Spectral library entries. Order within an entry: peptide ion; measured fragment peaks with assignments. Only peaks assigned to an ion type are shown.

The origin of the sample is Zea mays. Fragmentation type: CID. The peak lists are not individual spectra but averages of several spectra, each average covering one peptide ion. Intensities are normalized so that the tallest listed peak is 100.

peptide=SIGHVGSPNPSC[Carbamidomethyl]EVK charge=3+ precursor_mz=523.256
360.166 11 y6++
367.202 6 a4
377.105 6 SC[Carbamidomethyl]E internal
395.198 8 b4
466.266 6 a5
474.157 13 PSC[Carbamidomethyl]E internal
494.263 17 b5
535.246 13 y4
551.285 11 b6
552.282 5 b6 isotope
573.224 10 PSC[Carbamidomethyl]EV internal
610.317 10 a7
620.306 28 b7-H2O
622.276 23 y5
638.316 59 b7
701.315 6 y6-H2O
719.328 100 y6
833.371 10 y7
849.411 12 b9
Assignment confidence: almost certain

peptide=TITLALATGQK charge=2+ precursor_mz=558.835
187.140 10 a2
298.169 7 b3-H2O
316.181 8 b3
332.187 7 y3
357.210 3 ALAT internal
411.254 5 b4-H2O
433.232 18 y4
482.290 4 b5-H2O
504.269 25 y5
549.819 4 parent-H2O++
617.352 36 y6
670.376 4 y7-H2O
671.362 4 y7-NH3
688.388 70 y7
801.471 40 y8
884.506 8 y9-H2O
885.498 6 y9-NH3
902.518 100 y9
Assignment confidence: almost certain

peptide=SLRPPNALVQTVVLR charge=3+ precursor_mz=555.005
368.702 15 b7++
387.265 14 y3
425.242 14 b8++
486.331 17 y4
587.378 56 y5
665.362 24 b6
698.411 18 y6-NH3
708.408 14 a7
715.435 100 y6
736.399 81 b7
796.489 6 y7-H2O
814.502 55 y7
821.488 14 a8
849.482 66 b8
920.551 6 a9
927.589 7 y8
948.549 22 b9
Assignment confidence: almost certain

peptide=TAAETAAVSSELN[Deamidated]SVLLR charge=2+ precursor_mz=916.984
244.129 11 b3
401.278 22 y3
527.241 24 b6-H2O
545.250 45 b6
598.277 44 b7-H2O
616.284 64 b7
687.351 12 a8
697.341 38 b8-H2O
715.351 74 b8
815.490 50 y7
907.962 16 parent-H2O++
944.522 15 y8
1031.564 22 y9
1118.594 100 y10
1131.541 10 b12
1217.666 19 y11
1288.696 18 y12
Assignment confidence: almost certain

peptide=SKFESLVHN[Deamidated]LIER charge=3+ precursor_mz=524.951
277.113 9 FE internal
304.160 5 y2
364.143 10 FES internal
391.706 15 y6++
417.237 7 y3
477.229 8 FESL internal
492.238 7 b4
495.933 12 y12+++
497.782 5 y8++
530.323 22 y4
541.296 21 y9++
596.810 9 y10-H2O++
605.816 34 y10++
645.348 60 y5
670.344 8 y11-H2O++
679.349 100 y11++
692.358 8 b6
763.432 6 a7
782.405 68 y6
791.420 7 b7
881.474 24 y7
994.549 6 y8
1081.590 12 y9
Assignment confidence: almost certain

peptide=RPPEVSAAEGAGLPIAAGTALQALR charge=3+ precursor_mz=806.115
282.176 13 PIA internal
487.292 11 y4
497.744 23 b10++
533.261 25 b11++
561.772 56 b12++
582.338 13 y12-H2O++
591.344 100 y12++
600.374 16 y5
618.314 34 b13++
666.839 15 b14++
671.412 19 y6
723.381 11 b15++
723.881 11 b15++ isotope
737.385 10 b7
758.898 17 b16++
772.455 22 y7
794.418 13 b17++
808.417 16 b8
829.477 70 y8
900.514 55 y9
937.462 11 b9
971.550 57 y10
994.484 15 b10
1065.518 12 b11
1084.634 12 y11
1122.538 60 b12
1181.685 71 y12
1235.621 63 b13
Assignment confidence: almost certain